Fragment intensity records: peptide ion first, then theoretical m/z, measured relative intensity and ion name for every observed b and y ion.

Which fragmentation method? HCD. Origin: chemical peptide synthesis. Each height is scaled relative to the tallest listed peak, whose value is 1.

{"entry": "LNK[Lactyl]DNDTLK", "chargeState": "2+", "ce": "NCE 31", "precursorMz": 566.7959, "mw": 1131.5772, "moz": [147.113,228.134,260.197,361.245,428.250,453.232,476.271,510.254,543.277,590.314,657.320,705.341,772.347,873.395,905.457,986.479,1019.500], "h": [0.60,0.43,0.17,0.20,0.21,0.13,0.17,0.20,0.04,0.31,0.01,0.68,0.01,0.04,1.00,0.01,0.36], "ann": ["y1+","b2+","y2+","y3+","b3+","y7++","y4+","y8++","b4+","y5+","b5+","y6+","b6+","b7+","y7+","b8+","y8+"]}

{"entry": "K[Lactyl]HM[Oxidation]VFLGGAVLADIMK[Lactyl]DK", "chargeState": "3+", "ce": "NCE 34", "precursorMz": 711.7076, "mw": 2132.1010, "moz": [147.113,262.140,462.256,479.744,515.263,593.296,706.380,821.407,844.439,892.444,958.482,1005.529,1029.519,1128.587], "h": [0.22,0.19,0.65,0.33,0.34,0.41,0.38,0.63,0.26,1.00,0.28,0.71,0.96,0.34], "ann": ["y1+","y2+","y3+","b8++","b9++","y4+","y5+","y6+","b6+","y7+","b8+","y8+","b9+","b10+"]}

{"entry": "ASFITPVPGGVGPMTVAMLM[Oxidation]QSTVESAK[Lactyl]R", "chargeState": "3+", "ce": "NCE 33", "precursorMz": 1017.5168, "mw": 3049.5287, "moz": [159.076,175.119,306.145,375.235,419.229,446.272,475.251,520.277,533.304,612.798,617.329,662.347,669.340,716.398,761.415,862.463,949.495,1026.562,1062.529,1077.553,1083.583,1168.076,1224.589,1316.661,1337.673,1412.724,1468.713,1539.750,1582.830,1638.819,1739.867,1967.960], "h": [0.02,0.42,0.43,0.23,0.24,0.22,0.07,0.55,0.76,0.02,0.09,0.82,0.06,0.27,0.37,0.56,1.00,0.09,0.04,0.68,0.06,0.26,0.52,0.03,0.32,0.04,0.22,0.26,0.04,0.07,0.05,0.03], "ann": ["b2+","y1+","b3+","y2+","b4+","y3+","y8++","b5+","y4+","y10++","b6+","y5+","y11++","b7+","y6+","y7+","y8+","b11+","y19++","y9+","b12+","y22++","y10+","y25++","y11+","b15+","y12+","y13+","b17+","y14+","y15+","y17+"]}

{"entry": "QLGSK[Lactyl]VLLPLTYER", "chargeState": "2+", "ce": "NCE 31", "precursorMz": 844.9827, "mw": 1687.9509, "moz": [175.119,242.150,299.171,304.162,386.203,446.250,467.225,568.273,586.320,681.357,685.388,778.409,798.472,891.493,911.556,1004.578,1103.646,1303.762,1390.794,1447.816,1560.900], "h": [0.28,0.21,0.09,0.06,0.10,0.01,0.08,0.17,0.05,0.02,0.03,1.00,0.03,0.46,0.01,0.75,0.43,0.09,0.11,0.27,0.01], "ann": ["y1+","b2+","b3+","y2+","b4+","y7++","y3+","y4+","b5+","y5+","b6+","y6+","b7+","y7+","b8+","y8+","y9+","y10+","y11+","y12+","y13+"]}

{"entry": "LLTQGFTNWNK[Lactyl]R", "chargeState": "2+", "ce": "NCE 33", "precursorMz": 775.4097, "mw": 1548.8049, "moz": [175.119,227.175,328.223,375.235,489.278,675.357,789.400,890.448,1037.516,1094.538,1222.596,1323.644], "h": [0.25,0.37,0.06,0.11,0.21,0.23,0.25,0.58,0.32,1.00,0.25,0.31], "ann": ["y1+","b2+","b3+","y2+","y3+","y4+","y5+","y6+","y7+","y8+","y9+","y10+"]}

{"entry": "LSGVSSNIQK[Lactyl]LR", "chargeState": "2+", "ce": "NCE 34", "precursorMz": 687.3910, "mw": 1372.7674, "moz": [175.119,201.123,258.145,288.203,357.213,422.256,465.772,488.319,509.288,616.378,645.320,729.462,758.404,843.505,930.537,1017.569,1116.637,1173.659,1260.691], "h": [0.13,0.11,0.12,0.08,0.04,0.01,0.01,0.12,0.01,0.30,0.02,0.13,0.02,0.17,0.31,1.00,0.07,0.22,0.11], "ann": ["y1+","b2+","b3+","y2+","b4+","y6++","y7++","y3+","y8++","y4+","b7+","y5+","b8+","y6+","y7+","y8+","y9+","y10+","y11+"]}

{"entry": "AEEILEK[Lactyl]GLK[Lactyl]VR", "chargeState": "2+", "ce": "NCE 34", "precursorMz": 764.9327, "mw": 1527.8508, "moz": [175.119,201.087,274.187,330.130,422.766,443.214,474.303,556.298,587.388,644.409,685.340,844.525,973.568,1086.652,1199.736,1328.778], "h": [0.23,0.65,0.14,0.74,0.03,0.19,0.25,0.03,0.10,0.73,0.01,0.62,0.88,1.00,0.19,0.10], "ann": ["y1+","b2+","y2+","b3+","y6++","b4+","y3+","b5+","y4+","y5+","b6+","y6+","y7+","y8+","y9+","y10+"]}

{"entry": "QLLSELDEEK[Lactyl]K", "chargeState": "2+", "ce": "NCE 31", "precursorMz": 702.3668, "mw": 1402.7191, "moz": [147.113,242.150,347.229,355.234,417.216,442.266,476.271,525.253,571.309,581.796,605.314,629.314,638.338,720.341,799.420,833.425,962.468,1049.500,1162.584,1275.668], "h": [0.45,0.87,0.87,0.33,0.21,0.02,0.25,0.04,0.14,0.04,0.52,0.02,0.45,0.50,0.04,0.87,0.26,0.89,1.00,0.05], "ann": ["y1+","b2+","y2+","b3+","y6++","b4+","y3+","y8++","b5+","y9++","y4+","b10++","y10++","y5+","b7+","y6+","y7+","y8+","y9+","y10+"]}

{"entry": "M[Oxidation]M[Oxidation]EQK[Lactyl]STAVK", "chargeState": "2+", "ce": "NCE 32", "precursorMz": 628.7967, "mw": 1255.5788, "moz": [147.113,246.181,295.078,317.218,376.651,417.240,418.266,420.167,424.121,505.298,552.179,555.279,705.414,752.295,833.473,962.515,1011.412,1109.551], "h": [1.00,0.82,0.69,0.24,0.20,0.11,0.27,0.02,0.40,0.88,0.20,0.33,0.60,0.12,0.43,0.85,0.03,0.15], "ann": ["y1+","y2+","b2+","y3+","b5++","y7++","y4+","b6++","b3+","y5+","b4+","y9++","y6+","b5+","y7+","y8+","b8+","y9+"]}

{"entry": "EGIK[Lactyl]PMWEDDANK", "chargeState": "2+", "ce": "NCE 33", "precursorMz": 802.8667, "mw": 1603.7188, "moz": [147.113,187.071,261.156,300.155,332.193,447.220,562.247,653.293,691.289,877.369,1008.409,1105.462,1305.578], "h": [0.14,0.15,0.09,0.12,0.07,0.06,0.14,0.07,0.11,0.21,0.10,1.00,0.08], "ann": ["y1+","b2+","y2+","b3+","y3+","y4+","y5+","y10++","y6+","y7+","y8+","y9+","y10+"]}